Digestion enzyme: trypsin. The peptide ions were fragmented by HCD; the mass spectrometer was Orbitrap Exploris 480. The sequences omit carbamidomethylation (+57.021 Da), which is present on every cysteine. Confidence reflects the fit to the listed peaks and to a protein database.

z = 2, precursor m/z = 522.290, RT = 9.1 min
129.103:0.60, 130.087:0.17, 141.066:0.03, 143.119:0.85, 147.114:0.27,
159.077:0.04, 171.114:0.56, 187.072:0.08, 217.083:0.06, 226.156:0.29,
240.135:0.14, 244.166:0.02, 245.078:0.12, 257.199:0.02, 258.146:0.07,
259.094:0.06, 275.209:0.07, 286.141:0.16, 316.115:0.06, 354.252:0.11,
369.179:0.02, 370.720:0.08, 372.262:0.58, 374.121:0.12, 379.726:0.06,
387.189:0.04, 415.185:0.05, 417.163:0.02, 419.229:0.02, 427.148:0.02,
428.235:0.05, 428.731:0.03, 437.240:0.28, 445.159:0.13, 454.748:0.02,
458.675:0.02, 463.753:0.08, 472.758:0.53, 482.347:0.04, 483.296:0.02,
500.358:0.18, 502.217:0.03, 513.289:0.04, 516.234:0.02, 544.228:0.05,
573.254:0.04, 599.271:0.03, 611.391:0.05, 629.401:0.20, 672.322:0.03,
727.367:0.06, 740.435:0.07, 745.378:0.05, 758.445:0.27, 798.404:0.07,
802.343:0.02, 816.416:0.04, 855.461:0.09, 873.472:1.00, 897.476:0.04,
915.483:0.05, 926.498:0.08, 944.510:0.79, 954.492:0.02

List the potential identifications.
VADEEKPKK
Match confidence: 99%
Other possibilities: none

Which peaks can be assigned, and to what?
  147.114 y1 +K
  275.209 y2 +K
  372.262 y3 +P
  500.358 y4 +K
  629.401 y5 +E
  758.445 y6 +E
  379.726 y6^2
  873.472 y7 +D
  437.240 y7^2
  944.510 y8 +A
  472.758 y8^2
  171.114 b2 +VA
  286.141 b3 +D
  415.185 b4 +E
  544.228 b5 +E
  672.322 b6 +K
  897.476 b8 +PK
  129.103 y1-H2O
  130.087 y1-NH3
  257.199 y2-H2O
  354.252 y3-H2O
  482.347 y4-H2O
  611.391 y5-H2O
  740.435 y6-H2O
  370.720 y6-H2O^2
  855.461 y7-H2O
  428.235 y7-H2O^2
  428.731 y7-NH3^2
  926.498 y8-H2O
  463.753 y8-H2O^2
  143.119 a2
  258.146 a3
  387.189 a4
  516.234 a5
  513.289 precursor-H2O^2
  159.077 internal AD-CO
  187.072 internal AD
  217.083 internal DE-CO
  226.156 internal KP
  245.078 internal DE
  259.094 internal EE
  316.115 internal ADE
  374.121 internal DEE
  445.159 internal ADEE
  483.296 internal EKPK
  502.217 internal DEEK

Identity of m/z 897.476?
m/z 897.476 is identified as b8, representing the first 8 residues (VADEEKPK), charge 1+.

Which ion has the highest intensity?
The identity of the m/z 873.472 peak is y7: the last 7 residues (DEEKPKK), charge 1+.

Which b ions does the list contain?
b2, b3, b4, b5, b6 and b8.

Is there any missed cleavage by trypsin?
1, after K8.